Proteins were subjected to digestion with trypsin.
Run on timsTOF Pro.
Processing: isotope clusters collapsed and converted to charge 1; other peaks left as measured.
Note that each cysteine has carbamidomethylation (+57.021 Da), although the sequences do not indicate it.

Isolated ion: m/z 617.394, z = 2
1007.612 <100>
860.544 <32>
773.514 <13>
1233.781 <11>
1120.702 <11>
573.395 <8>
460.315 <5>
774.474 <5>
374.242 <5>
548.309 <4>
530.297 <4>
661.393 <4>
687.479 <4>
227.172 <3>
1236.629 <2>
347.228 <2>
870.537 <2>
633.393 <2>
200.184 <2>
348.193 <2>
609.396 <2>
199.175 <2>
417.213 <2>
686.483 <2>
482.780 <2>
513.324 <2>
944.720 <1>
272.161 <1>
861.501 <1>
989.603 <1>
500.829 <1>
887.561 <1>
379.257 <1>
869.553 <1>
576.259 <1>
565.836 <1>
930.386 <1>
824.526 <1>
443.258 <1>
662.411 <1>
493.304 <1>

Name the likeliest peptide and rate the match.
{"ILFSSLILISK": "very high, 99%"}

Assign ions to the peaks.
1007.612 -> y(9), 860.544 -> y(8), 773.514 -> y(7), 1233.781 -> parent, 1120.702 -> y(10), 573.395 -> y(5), 460.315 -> y(4), 774.474 -> b(7), 374.242 -> b(3), 548.309 -> b(5), 530.297 -> b(5)-H2O, 661.393 -> b(6), 227.172 -> b(2), 347.228 -> y(3), 633.393 -> a(6), 348.193 -> int. LFS, 686.483 -> y(6), 989.603 -> y(9)-H2O, 887.561 -> b(8), 869.553 -> b(8)-H2O, 443.258 -> b(4)-H2O

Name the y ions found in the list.
y3, y4, y5, y6, y7, y8, y9 and y10.

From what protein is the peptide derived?
Exportin-2 (Cse1l, Q9ERK4), residues 207 to 217.

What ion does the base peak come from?
Ion: y(9). m/z: 1007.612. Corresponds to the last 9 residues (FSSLILISK), charge 1+.

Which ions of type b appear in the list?
b2, b3, b5, b6, b7 and b8.